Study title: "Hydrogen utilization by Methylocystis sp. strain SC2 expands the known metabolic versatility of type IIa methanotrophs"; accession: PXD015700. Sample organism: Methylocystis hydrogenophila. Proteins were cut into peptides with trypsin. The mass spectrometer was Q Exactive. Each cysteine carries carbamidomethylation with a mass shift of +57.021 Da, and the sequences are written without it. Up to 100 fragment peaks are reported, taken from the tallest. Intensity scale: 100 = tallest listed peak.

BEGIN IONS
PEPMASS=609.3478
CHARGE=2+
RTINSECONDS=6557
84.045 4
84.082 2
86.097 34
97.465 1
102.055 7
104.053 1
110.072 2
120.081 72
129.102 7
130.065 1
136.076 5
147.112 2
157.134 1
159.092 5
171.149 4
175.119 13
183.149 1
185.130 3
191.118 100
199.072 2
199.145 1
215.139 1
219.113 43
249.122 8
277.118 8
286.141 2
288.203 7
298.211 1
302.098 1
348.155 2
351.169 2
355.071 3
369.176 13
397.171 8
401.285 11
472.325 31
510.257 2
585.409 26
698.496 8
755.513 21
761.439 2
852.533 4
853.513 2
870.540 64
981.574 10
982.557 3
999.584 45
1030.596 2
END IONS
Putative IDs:
1. AFEDGLLALLR	high
Mods: none; Formula: C56H92N14O16; Theoretical neutral mass: 1216.6816 Da; Mass error: -0.4 ppm; Explained intensity: 89%; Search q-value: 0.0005; Neutral mass: 1216.681 Da; Order not shown by the fragments: A1-F2
Matched peaks: y1 175.119, y2 288.203, y3 401.285, y4 472.325, y5 585.409, y6 698.496, y7 755.513, y8 870.540, y9 999.584, b2 219.113, b3 348.155, y8-H2O 852.533, y8-NH3 853.513, y9-H2O 981.574, y9-NH3 982.557, a2 191.118, int(LA-CO) 157.134, int(LA) 185.130, int(FE-CO) 249.122, int(FE) 277.118, int(DGL) 286.141, int(LLA) 298.211, int(EDG) 302.098, immonium E-H2O 84.045, immonium L/I 86.097, immonium E 102.055, immonium F 120.081